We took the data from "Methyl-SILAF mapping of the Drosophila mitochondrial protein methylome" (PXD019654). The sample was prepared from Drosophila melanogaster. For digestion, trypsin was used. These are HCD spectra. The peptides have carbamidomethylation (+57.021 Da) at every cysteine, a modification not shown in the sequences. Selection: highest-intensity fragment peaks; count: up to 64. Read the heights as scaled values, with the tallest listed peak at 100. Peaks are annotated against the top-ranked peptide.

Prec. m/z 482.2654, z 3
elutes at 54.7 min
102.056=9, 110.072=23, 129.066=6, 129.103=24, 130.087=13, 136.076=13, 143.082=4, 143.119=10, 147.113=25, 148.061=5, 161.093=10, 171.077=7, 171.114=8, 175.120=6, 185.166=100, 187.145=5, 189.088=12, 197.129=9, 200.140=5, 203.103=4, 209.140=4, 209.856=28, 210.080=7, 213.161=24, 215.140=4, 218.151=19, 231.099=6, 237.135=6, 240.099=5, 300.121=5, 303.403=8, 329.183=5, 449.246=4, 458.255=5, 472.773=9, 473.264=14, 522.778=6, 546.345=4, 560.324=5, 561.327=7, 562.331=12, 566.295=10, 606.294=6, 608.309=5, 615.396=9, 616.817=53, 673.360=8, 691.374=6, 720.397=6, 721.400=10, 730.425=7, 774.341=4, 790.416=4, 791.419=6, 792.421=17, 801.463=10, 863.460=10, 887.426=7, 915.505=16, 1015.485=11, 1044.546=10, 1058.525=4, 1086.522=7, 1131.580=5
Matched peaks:
ion	m/z
a2	185.166
y11 2+	616.817
y1	147.113
y1-H2O	129.103
b2	213.161
y2	218.151
y8	915.505
y1-NH3	130.087
int. TS	189.088
y9	1044.546
y7	801.463
y10 2+	566.295
int. TS-CO	161.093
imm(E)	102.056
int. IT-H2O	197.129
y5	615.396
y12 2+	673.360
y6	730.425
int. TS-H2O	171.077
y9 2+	522.778
y11-NH3 2+	608.309
y10	1131.580
y8 2+	458.255
int. IT-CO	187.145
y3-NH3	329.183
y2-H2O	200.140
int. IT	215.140
Best hit: VITSENAN[Deamidated]RIQAK
Posterior probability: 98%
Modified residues: deamidation on N8; Molecular formula: C60H105N19O22; Precursor error: +4.3 ppm; Explained intensity: 58%; Source protein: Glutamate dehydrogenase, mitochondrial (Gdh, P54385); Species: Drosophila melanogaster; Measured neutral mass: 1443.774 Da